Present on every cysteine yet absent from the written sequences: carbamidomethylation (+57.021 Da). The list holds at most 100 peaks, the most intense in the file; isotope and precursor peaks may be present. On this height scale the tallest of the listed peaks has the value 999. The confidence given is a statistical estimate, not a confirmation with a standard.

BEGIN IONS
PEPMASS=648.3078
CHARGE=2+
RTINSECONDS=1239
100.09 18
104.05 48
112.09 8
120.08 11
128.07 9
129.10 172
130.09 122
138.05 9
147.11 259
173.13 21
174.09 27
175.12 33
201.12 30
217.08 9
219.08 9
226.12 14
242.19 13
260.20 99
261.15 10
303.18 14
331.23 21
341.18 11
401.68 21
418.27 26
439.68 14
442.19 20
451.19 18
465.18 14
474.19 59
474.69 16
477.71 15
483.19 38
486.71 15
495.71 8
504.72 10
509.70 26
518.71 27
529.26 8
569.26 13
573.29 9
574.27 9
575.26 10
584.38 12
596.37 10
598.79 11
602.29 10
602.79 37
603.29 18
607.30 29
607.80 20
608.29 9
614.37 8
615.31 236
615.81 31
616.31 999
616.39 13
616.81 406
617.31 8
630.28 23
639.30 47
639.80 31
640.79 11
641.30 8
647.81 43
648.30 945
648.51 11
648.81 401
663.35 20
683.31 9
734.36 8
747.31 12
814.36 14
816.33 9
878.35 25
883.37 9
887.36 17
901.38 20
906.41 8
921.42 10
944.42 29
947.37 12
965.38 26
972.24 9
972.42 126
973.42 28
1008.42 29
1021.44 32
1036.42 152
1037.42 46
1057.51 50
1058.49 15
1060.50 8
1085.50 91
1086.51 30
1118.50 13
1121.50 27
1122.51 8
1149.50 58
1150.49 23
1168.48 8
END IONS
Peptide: AM(+15.99)REEGGMSAIK [almost certain]
Theoretical neutral mass: 1294.6010 Da
Share of listed intensity explained: 80%
Fragment ions: 104.05 is Imm-M; 112.09 is Imm-R-NH3; 129.10 is y1-H2O; 130.09 is y1-NH3; 147.11 is y1; 219.08 is b2; 242.19 is y2-H2O; 260.20 is y2; 331.23 is y3; 418.27 is y4; 439.68 is b8++; 474.19 is b9-H2O++; 474.69 is b9-H2O++ iso1; 483.19 is b9++; 509.70 is b10-H2O++; 518.71 is b10++; 569.26 is b5-CH4SO; 616.31 is precursor-CH4SO++; 616.81 is precursor-CH4SO++ iso1; 617.31 is precursor-CH4SO++ iso2; 639.30 is precursor-H2O++; 639.80 is precursor-H2O++ iso1; 648.30 is precursor++; 648.81 is precursor++ iso1; 663.35 is y7; 683.31 is b7-CH4SO; 747.31 is b7; 878.35 is b8; 901.38 is b9-CH4SO; 921.42 is y9; 947.37 is b9-H2O; 965.38 is b9; 972.42 is b10-CH4SO; 973.42 is b10-CH4SO iso1; 1008.42 is a10; 1036.42 is b10; 1037.42 is b10 iso1; 1060.50 is y10-NH3; 1085.50 is b11-CH4SO; 1086.51 is b11-CH4SO iso1; 1121.50 is a11; 1122.51 is a11 iso1; 1149.50 is b11; 1150.49 is b11 iso1

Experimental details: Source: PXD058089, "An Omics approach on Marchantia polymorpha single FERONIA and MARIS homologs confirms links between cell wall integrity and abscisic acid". The sample comes from Marchantia polymorpha. Recorded for this sample: run type: fraction series; material: thallus with rhizoids; pooled conditions: Tak-1, Tak-2, Mpfer-1, Mpmri-1; extract: strong cation exchange fractionation; fraction: SCX fraction 7. The digesting enzyme was trypsin. Measured on Q Exactive Plus (HCD).